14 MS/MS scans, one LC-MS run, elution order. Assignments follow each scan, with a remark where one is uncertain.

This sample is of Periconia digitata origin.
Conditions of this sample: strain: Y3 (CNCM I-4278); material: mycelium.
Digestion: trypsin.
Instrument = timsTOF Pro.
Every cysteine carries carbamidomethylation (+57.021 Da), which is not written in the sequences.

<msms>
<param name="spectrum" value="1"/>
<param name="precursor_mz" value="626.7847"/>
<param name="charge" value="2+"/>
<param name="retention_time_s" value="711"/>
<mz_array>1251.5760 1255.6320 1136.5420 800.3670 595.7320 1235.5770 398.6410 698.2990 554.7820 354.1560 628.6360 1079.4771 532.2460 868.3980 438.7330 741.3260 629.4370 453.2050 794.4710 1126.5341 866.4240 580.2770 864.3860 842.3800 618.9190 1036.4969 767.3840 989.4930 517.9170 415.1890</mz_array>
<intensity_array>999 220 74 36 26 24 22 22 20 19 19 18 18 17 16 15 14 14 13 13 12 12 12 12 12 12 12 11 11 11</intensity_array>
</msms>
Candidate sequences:
1. DTHVNMAVTQH, 0.75
2. other, 0.25
Neutral mass: 1251.555 Da
Explained peaks:
ion	m/z
b4	453.2050
b6	698.2990
y7	800.3670
b8	868.3980
y9	1036.4969
b10-H2O	1079.4771

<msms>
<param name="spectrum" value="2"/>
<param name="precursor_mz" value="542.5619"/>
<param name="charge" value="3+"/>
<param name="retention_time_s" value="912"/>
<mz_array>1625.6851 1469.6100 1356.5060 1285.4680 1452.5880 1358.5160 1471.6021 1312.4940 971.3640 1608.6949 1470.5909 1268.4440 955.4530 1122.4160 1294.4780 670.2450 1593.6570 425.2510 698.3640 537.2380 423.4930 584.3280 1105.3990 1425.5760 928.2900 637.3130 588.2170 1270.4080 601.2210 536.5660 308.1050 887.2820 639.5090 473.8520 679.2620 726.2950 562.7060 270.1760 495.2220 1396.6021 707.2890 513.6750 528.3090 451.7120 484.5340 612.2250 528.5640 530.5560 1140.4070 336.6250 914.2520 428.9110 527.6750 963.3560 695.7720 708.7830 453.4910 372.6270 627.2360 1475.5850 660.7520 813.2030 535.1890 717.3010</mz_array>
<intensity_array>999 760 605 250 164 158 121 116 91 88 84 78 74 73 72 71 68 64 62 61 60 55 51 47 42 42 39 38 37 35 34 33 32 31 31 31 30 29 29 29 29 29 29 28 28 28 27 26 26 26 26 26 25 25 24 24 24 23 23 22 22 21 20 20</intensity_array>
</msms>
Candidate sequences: no reliable match
Neutral mass: 1624.664 Da

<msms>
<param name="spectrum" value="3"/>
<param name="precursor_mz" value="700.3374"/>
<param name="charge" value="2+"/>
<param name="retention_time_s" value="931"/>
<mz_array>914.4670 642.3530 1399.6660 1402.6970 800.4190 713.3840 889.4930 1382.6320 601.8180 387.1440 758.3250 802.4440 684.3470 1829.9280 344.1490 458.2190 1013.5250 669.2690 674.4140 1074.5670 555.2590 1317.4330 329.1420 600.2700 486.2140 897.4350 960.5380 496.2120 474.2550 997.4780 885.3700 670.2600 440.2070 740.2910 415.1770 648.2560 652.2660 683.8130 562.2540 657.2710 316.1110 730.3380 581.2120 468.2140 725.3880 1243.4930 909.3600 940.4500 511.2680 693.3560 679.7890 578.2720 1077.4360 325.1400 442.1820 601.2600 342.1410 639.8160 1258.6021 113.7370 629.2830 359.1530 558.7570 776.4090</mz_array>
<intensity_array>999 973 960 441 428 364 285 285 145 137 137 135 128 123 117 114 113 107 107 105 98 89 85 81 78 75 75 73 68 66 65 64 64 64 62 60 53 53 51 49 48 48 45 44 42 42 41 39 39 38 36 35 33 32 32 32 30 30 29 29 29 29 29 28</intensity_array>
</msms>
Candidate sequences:
1. AADEVNSAPAAIDR, 0.90
Intensity explained: 59%
Bond coverage: 7 of 13
Neutral mass: 1398.660 Da
Order taken from the database: A1-E4, P9-A10, I12-R14
Explained peaks:
ion	m/z
internal-ADE	316.1110
a4	359.1530
b4	387.1440
internal-ADEV	415.1770
a5	458.2190
b5-H2O	468.2140
y4	474.2550
b5	486.2140
b6	600.2700
y6	642.3530
b7-H2O	669.2690
b7-NH3	670.2600
y7	713.3840
b8	758.3250
y8	800.4190
y9-NH3	897.4350
y9	914.4670
b11	997.4780
y10	1013.5250
prec	1399.6660

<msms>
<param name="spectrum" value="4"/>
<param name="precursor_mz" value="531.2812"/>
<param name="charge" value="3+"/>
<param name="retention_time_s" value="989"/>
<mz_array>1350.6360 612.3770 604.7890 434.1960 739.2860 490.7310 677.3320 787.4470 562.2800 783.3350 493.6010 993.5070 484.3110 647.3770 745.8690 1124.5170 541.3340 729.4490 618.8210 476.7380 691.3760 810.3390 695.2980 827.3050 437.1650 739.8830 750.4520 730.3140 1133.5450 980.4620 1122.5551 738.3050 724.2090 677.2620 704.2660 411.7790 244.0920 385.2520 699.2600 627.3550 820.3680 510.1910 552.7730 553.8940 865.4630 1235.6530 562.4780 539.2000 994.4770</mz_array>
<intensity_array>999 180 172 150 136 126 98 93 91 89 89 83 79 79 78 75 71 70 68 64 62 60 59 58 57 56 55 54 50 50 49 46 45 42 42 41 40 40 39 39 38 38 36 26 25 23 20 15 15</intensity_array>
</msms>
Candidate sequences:
1. LKEAGLLKPDVEVK, carrying an iron(III) ion in place of three protons (+52.911 Da) at an undetermined site, 0.40
2. other, 0.60
Neutral mass: 1590.822 Da
Explained peaks:
ion	m/z
y7++	434.1960
y8++	490.7310
b6	612.3770
y6	739.2860
y13++	739.8830
y8	980.4620
y10-NH3	1133.5450
y12	1350.6360

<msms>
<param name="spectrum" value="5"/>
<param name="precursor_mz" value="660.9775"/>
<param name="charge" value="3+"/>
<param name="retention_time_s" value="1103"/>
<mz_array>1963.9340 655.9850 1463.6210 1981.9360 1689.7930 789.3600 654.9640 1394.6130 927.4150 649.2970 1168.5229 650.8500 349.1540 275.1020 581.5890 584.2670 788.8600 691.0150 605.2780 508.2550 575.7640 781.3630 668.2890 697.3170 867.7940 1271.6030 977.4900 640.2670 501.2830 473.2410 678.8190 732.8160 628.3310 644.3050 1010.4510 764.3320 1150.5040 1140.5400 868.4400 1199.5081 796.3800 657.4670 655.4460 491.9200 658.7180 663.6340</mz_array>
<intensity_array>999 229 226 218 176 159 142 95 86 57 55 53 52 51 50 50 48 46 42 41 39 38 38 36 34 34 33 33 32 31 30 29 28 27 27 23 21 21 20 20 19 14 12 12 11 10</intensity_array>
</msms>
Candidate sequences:
1. QYIIAGHEDGTVSQYDGK, 0.90
Intensity explained: 27%
Bond coverage: 6 of 17
Neutral mass: 1979.911 Da
Order taken from the database: Q1-Y2, A5-G6, H7-T11, S13-K18
Explained peaks:
ion	m/z
b2-NH3	275.1020
y6++	349.1540
b11-H2O++	584.2670
b6-H2O	628.3310
prec-H2O+++	654.9640
y12++	668.2890
y6	697.3170
y15++	788.8600
y7	796.3800
b9-NH3	1010.4510
b11-NH3	1168.5229
y14	1463.6210
y16	1689.7930

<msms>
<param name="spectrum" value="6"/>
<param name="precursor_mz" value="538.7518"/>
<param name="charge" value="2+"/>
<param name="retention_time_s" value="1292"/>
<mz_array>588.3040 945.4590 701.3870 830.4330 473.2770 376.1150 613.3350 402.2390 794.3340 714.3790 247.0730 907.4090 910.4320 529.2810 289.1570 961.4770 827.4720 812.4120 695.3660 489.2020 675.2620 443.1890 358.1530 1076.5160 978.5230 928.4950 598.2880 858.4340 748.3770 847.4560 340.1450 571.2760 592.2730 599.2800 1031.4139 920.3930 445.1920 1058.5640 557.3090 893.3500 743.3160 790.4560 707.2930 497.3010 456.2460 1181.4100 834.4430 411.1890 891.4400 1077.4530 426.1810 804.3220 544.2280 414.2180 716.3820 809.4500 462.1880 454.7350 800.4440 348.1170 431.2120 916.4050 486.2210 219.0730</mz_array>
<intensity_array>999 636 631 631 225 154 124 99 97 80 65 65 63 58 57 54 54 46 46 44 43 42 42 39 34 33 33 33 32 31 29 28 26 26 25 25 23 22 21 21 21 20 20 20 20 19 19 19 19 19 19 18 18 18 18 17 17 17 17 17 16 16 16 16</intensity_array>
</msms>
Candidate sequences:
1. MDEIDAIGGR, 0.99
Intensity explained: 70%
Bond coverage: 7 of 9
Neutral mass: 1075.489 Da
Order taken from the database: G8-R10
Explained peaks:
ion	m/z
b2	247.0730
y3	289.1570
a3	348.1170
b3	376.1150
y4	402.2390
y5-NH3	456.2460
y5	473.2770
b4	489.2020
y6-NH3	571.2760
y6	588.3040
b6	675.2620
y7	701.3870
y8-H2O	812.4120
y8	830.4330
y9	945.4590

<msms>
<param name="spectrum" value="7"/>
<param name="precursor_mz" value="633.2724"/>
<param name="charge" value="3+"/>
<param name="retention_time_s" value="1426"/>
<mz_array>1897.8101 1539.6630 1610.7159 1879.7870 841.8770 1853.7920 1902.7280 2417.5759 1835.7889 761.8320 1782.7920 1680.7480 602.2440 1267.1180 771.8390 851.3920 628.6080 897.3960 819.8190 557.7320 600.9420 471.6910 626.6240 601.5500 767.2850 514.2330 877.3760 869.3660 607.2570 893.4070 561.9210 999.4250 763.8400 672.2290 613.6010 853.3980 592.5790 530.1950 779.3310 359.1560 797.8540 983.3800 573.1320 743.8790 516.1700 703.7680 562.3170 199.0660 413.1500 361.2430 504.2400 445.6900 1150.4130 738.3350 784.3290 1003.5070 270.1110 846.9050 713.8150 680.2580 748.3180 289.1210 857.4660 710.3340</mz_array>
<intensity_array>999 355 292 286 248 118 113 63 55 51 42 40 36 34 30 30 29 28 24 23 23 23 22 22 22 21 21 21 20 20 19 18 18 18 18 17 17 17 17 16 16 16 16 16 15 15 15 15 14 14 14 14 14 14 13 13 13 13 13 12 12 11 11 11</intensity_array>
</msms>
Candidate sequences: unidentified
Neutral mass: 1896.795 Da

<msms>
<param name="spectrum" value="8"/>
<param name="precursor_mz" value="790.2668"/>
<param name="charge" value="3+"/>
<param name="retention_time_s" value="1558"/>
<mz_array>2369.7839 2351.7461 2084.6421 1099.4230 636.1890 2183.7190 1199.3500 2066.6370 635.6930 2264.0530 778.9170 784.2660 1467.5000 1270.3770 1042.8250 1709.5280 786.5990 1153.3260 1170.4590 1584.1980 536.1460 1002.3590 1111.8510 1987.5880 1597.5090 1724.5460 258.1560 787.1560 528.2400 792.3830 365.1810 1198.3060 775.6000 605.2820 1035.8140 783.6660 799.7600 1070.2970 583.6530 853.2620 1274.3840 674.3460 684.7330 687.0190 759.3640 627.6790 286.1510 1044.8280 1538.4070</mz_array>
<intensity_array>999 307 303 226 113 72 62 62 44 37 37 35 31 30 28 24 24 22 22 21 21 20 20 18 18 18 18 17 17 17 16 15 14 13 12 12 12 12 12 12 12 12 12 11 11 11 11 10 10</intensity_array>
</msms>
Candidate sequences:
1. WVDEDEQDEAPDDEDYMSK plus an iron(III) ion in place of three protons (+52.911 Da), site not determined, 0.90
Neutral mass: 2367.779 Da
Explained peaks:
ion	m/z
a2	258.1560
b2	286.1510
y3	365.1810
y4	528.2400
prec-H2O+++	784.2660
y8	1002.3590
b8	1070.2970
y9	1099.4230
y10	1170.4590
b9	1199.3500
b10	1270.3770
b13	1597.5090
y14	1724.5460
b16-NH3	1987.5880
y17-NH3	2066.6370

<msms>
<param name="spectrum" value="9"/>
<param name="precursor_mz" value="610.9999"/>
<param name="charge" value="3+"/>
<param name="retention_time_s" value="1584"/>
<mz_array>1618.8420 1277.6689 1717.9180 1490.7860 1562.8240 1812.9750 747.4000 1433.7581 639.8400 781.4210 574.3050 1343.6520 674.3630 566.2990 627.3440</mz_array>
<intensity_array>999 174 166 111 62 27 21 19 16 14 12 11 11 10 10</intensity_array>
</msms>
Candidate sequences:
1. LVGAGGVPHQQLVDLAEK, 0.90
Intensity explained: 90%
Bond coverage: 7 of 17
Neutral mass: 1829.978 Da
Order taken from the database: G6-V7, P8-L12, V13-K18
Explained peaks:
ion	m/z
y6	674.3630
y15++	781.4210
y11	1277.6689
y13	1433.7581
y14	1490.7860
y16	1618.8420
y17	1717.9180

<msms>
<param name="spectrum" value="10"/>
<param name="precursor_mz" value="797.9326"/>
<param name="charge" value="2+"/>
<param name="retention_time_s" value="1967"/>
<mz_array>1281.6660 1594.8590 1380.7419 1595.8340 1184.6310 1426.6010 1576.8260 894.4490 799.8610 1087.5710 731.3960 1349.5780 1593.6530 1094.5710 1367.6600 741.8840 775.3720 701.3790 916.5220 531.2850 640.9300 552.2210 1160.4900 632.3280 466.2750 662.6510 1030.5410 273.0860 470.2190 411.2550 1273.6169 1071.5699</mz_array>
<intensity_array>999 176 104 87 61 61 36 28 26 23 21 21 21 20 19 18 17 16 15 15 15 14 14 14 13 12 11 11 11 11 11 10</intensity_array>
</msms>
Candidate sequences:
1. TIVPPGDGDSLLIAAR, 0.85
2. other, 0.15
Intensity explained: 72%
Bond coverage: 5 of 15
Neutral mass: 1593.851 Da
Order taken from the database: T1-I2, D7-R16
Explained peaks:
ion	m/z
b4	411.2550
y13-H2O++	632.3280
y10	1030.5410
y11	1087.5710
y12	1184.6310
y13	1281.6660
y14	1380.7419
prec	1594.8590

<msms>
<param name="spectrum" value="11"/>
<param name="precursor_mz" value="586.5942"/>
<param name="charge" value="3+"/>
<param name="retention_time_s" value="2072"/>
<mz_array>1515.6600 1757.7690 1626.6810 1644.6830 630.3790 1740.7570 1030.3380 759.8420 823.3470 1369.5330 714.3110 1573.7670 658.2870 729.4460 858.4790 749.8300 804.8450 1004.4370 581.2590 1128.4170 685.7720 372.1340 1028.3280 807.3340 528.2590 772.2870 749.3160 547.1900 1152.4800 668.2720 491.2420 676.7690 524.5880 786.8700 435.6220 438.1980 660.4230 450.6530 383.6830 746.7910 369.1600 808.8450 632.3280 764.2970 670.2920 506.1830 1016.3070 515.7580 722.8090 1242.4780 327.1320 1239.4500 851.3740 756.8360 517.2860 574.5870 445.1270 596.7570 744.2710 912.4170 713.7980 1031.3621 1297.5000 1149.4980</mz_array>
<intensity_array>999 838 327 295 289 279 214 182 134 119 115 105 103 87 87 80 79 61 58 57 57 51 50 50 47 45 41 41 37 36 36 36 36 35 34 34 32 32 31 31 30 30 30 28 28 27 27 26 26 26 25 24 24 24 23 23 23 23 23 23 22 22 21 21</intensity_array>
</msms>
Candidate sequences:
1. LEAEFQEEVLQLEK plus an iron(III) ion in place of three protons (+52.911 Da), site not determined, 0.90
Neutral mass: 1756.761 Da
Explained peaks:
ion	m/z
y4	517.2860
y5	630.3790
y10++	658.2870
y11-H2O++	713.7980
y11++	722.8090
y6	729.4460
y12-H2O++	749.3160
y7	858.4790
b9	1128.4170
b11	1369.5330
y12	1515.6600
y13-H2O	1626.6810
y13	1644.6830
prec	1757.7690

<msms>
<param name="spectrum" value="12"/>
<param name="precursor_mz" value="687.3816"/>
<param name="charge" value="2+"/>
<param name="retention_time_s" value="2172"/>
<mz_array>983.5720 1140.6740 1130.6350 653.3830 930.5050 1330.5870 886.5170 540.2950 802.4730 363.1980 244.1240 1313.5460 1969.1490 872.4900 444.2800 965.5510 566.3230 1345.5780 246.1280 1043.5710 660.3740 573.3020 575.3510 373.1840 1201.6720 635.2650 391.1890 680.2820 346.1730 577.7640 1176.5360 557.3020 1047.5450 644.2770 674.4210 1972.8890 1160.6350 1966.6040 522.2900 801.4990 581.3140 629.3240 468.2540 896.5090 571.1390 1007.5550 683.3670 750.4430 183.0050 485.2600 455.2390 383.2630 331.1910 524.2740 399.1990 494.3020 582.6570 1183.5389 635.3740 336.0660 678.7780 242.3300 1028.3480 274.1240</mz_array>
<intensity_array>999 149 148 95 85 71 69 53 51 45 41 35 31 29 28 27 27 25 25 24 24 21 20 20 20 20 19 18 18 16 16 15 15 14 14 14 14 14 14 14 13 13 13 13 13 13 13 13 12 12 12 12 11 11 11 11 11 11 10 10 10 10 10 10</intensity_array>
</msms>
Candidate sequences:
1. TAAFPSLLEIPSK, 0.99
Intensity explained: 60%
Bond coverage: 6 of 12
Neutral mass: 1372.749 Da
Order taken from the database: T1-A2, S6-E9, P11-K13
Explained peaks:
ion	m/z
b3	244.1240
y3	331.1910
a4	363.1980
b4-H2O	373.1840
b4	391.1890
y4	444.2800
internal-PSLLE	540.2950
y10-NH3++	557.3020
internal-PSLLEI	653.3830
y8	886.5170
y9-H2O	965.5510
y9	983.5720
b10	1043.5710
y10	1130.6350
y11	1201.6720

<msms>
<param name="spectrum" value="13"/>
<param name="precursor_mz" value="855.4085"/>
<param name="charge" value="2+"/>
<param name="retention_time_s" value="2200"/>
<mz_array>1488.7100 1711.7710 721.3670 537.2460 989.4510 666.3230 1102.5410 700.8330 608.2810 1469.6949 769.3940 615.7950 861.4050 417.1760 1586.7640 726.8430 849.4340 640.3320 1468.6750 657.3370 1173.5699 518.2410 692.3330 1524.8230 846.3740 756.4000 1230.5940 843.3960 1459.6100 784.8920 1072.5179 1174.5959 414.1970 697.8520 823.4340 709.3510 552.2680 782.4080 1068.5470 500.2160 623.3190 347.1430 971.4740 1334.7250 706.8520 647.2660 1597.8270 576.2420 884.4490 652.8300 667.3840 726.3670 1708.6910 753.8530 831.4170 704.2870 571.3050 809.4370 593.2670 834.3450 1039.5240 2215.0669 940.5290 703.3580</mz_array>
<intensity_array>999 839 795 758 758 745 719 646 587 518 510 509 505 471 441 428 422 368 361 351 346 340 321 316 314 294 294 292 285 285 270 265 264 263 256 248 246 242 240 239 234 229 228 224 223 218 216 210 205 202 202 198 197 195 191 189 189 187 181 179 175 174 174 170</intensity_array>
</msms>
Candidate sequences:
1. MDVATETLQLAGTSSVS, 0.90
Intensity explained: 34%
Bond coverage: 7 of 16
Neutral mass: 1708.802 Da
Order taken from the database: M1-A4, T5-E6, T7-L8, T13-S17
Explained peaks:
ion	m/z
b4	417.1760
b5-H2O	500.2160
y6	537.2460
y7	608.2810
b6	647.2660
y8-H2O	703.3580
y8	721.3670
y9-H2O	831.4170
b8-H2O	843.3960
y9	849.4340
b8	861.4050
b9	989.4510
b10	1102.5410
b11	1173.5699
y12-H2O	1174.5959
b12	1230.5940
b16-H2O	1586.7640

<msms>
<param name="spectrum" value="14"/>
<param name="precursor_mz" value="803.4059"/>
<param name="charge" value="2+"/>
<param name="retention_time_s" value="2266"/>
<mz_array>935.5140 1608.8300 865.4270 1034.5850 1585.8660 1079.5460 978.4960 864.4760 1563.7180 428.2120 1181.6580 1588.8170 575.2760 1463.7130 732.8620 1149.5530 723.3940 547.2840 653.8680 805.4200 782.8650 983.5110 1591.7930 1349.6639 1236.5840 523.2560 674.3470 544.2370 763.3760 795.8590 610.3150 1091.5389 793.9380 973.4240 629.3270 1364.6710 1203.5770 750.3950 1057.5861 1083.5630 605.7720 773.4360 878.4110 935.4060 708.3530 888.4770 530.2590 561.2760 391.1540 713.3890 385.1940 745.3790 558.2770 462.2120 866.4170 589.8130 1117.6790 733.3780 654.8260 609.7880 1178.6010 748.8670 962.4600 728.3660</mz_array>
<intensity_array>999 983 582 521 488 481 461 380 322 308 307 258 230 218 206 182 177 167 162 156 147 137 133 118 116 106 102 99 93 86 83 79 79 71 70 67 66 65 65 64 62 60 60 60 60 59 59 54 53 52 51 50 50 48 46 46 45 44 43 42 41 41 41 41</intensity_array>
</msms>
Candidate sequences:
1. (+43.01)-VVGEVTLDQVYGGAR, 0.75
2. other, 0.25
Neutral mass: 1604.797 Da
Explained peaks:
ion	m/z
b4	428.2120
y5	523.2560
y11++	589.8130
b6-H2O	610.3150
b7-H2O	723.3940
y7	750.3950
y8	865.4270
y9	978.4960
y10	1079.5460
b10	1083.5630
y11	1178.6010
y13	1364.6710